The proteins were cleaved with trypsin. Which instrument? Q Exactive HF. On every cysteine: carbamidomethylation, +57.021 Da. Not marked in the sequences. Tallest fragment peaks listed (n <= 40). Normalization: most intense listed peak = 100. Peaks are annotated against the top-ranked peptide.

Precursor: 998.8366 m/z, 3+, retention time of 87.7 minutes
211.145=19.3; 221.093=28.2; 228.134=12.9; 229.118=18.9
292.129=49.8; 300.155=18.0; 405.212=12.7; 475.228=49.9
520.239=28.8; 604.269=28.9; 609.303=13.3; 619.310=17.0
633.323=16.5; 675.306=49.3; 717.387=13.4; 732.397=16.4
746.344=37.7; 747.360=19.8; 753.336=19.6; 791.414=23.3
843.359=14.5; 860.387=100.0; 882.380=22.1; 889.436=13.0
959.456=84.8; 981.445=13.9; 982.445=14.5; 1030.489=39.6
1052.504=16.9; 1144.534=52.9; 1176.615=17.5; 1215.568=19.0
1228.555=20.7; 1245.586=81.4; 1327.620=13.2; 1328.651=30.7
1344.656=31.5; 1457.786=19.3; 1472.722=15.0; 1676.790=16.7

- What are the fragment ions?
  {"475.23": "y4", "604.27": "y5", "675.31": "y6", "746.34": "y7", "860.39": "y8", "959.46": "y9", "1030.49": "y10", "1144.53": "y11", "1245.59": "y12", "1344.66": "y13", "1472.72": "y14", "1676.79": "y16", "889.44": "y17(2+)", "221.09": "b2", "292.13": "b3", "405.21": "b4", "520.24": "b5", "633.32": "b6", "732.40": "b7", "843.36": "y8-17", "1228.56": "y12-17", "1327.62": "y13-17", "211.15": "internal PL", "228.13": "internal VQ", "229.12": "internal LD", "300.16": "internal ALD"}

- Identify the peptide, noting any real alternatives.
  GYALDLVQPLFTGFQVTNAVNAAEANDR
Confidence in the match: 99%
Close rivals: nothing close

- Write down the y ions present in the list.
  y4, y5, y6, y7, y8, y9, y10, y11, y12, y13, y14, y16 and y17.